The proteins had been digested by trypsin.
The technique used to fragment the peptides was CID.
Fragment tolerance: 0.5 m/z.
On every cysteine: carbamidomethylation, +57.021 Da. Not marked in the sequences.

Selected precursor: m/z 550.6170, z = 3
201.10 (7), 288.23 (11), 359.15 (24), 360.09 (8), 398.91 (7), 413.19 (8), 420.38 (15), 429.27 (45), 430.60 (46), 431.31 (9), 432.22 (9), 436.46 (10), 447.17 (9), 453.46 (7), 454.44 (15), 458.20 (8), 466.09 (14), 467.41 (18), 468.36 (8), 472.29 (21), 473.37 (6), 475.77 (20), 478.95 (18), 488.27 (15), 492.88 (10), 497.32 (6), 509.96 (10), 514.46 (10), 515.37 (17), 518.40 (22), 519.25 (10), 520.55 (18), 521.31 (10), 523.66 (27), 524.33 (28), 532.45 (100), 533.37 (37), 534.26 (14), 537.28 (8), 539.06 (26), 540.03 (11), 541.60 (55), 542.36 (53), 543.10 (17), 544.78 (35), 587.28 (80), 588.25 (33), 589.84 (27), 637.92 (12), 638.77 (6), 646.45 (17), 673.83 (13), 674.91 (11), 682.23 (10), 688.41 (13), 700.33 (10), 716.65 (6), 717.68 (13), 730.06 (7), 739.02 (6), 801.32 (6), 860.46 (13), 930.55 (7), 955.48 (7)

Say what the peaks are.
288.23: y(2); 359.15: y(3); 472.29: y(4); 587.28: y(5); 700.33: y(6); 436.46: y(8)++; 201.10: b(2); 537.28: b(5); 447.17: b(9)++; 475.77: b(10)++; 532.45: b(11)++; 589.84: b(12)++; 646.45: b(13)++; 682.23: b(14)++ or y(6)-H2O; 544.78: prec-H2O+++; 360.09: y(3) isotope; 473.37: y(4) isotope; 588.25: y(5) isotope

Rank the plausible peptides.
- AEQAHGANNGLDIALR, 99%

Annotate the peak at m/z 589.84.
m/z 589.84 is due to b(12)++, that is, the first 12 residues (AEQAHGANNGLD), charge 2+.